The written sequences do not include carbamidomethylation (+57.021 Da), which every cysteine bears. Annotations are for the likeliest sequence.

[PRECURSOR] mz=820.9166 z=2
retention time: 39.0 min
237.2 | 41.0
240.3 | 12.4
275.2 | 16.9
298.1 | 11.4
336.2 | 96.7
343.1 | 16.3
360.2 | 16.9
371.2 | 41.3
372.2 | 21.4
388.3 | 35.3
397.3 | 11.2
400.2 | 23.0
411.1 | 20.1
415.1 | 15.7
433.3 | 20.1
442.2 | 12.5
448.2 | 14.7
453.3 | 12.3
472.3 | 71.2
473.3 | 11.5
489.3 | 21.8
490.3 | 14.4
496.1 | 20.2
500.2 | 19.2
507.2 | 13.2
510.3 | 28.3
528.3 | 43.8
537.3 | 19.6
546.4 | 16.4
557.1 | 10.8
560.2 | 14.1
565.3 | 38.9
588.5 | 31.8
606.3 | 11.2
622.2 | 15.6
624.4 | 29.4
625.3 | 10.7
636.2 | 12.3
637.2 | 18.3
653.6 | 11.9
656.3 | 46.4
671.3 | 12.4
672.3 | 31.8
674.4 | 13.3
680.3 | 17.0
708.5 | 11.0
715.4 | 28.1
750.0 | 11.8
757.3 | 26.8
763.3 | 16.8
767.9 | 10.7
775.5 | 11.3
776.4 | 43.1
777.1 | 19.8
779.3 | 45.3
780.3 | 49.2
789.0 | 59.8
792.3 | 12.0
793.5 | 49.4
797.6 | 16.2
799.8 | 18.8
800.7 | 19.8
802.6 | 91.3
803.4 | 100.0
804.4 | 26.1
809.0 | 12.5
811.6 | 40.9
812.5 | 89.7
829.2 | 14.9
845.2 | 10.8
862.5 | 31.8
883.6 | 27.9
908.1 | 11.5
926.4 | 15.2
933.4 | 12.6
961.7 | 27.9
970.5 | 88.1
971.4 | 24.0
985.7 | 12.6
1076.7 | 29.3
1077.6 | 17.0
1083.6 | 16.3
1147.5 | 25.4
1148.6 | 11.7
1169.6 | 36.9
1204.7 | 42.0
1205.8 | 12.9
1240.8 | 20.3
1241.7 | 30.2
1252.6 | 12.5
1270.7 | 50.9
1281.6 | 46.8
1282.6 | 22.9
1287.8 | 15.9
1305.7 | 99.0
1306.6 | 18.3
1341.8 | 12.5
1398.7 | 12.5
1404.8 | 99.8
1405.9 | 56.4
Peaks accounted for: 1404.8 = y13 | 1305.7 = y12 | 336.2 = b3 | 472.3 = y4 | 1405.9 = y13 isotope | 1270.7 = b12 | 1204.7 = y11 | 371.2 = y3 | 237.2 = b2 | 811.6 = prec-H2O++ | 565.3 = b6 | 1169.6 = b11 | 862.5 = y7 | 1076.7 = y9 | 715.4 = y6 | 961.7 = y8 | 1147.5 = y10 | 537.3 = a6 | 1306.6 = y12 isotope | 680.3 = b7 | 1077.6 = y9 isotope | 926.4 = b9 | 1205.8 = y11 isotope | 1252.6 = b12-H2O | 653.6 = y12++ | 1148.6 = y10 isotope | 473.3 = y4 isotope
Peptide: VHVTGADVM[Oxidation]GWTPVR
Confidence: 99%
Modifications: oxidation on M9
Formula: C72H113N21O21S
Intensity explained: 36%
Bond coverage: 10 of 14
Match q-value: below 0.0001
Protein: Probable endolytic peptidoglycan transglycosylase RlpA (rlpA, U1FE69)
Location: 68-82
Residues whose order the peaks leave open: V1-H2, G10-W11, P13-R15

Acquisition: The sample comes from Cutibacterium granulosum DSM 20700. Proteolytic enzyme: trypsin. The peptide ions were fragmented by CID; the mass spectrometer was Orbitrap Fusion Lumos. Expect fragment mass errors of up to 0.5 m/z.